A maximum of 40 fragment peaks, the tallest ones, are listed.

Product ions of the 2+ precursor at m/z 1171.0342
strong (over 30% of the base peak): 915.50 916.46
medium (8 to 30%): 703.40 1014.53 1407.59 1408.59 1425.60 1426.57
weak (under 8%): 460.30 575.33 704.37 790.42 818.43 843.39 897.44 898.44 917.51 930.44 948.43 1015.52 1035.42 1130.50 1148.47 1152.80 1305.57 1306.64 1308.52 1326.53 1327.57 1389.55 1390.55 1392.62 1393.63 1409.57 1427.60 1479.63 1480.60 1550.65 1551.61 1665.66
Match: GLTFQQN(+0.98)ASSMC(+57.02)VPDQDTAIR with an M+1 precursor (90%)
Monoisotopic mass: 2339.0522 Da
Order not shown by the fragments: G1-Q6, M11-C12, T18-R21
Ion assignments:
460.30 → y4
575.33 → y5
703.40 → y6
818.43 → y7
915.50 → y8
1014.53 → y9
1305.57 → y11
1392.62 → y12
1479.63 → y13
1550.65 → y14
1665.66 → y15
790.42 → b7
948.43 → b9
1035.42 → b10
1326.53 → b12
1425.60 → b13
843.39 → b8-H2O
930.44 → b9-H2O
1148.47 → b11-H2O
1308.52 → b12-H2O
1407.59 → b13-H2O
1408.59 → b13-NH3
704.37 → y6 isotope
916.46 → y8 isotope
1015.52 → y9 isotope
1306.64 → y11 isotope
1327.57 → b12 isotope
1393.63 → y12 isotope
1409.57 → b13-NH3 isotope
1426.57 → b13 isotope
1480.60 → y13 isotope
1551.61 → y14 isotope

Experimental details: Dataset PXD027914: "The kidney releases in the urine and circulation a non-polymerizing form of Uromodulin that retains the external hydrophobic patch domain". Origin (species): Homo sapiens. Sample conditions: method: Orbitrap Fusion Lumos, trypsin digest, CID. Protein digestion was performed with trypsin. The data were collected using CID fragmentation. Fragments were measured at unit resolution, so match them within 0.5 m/z.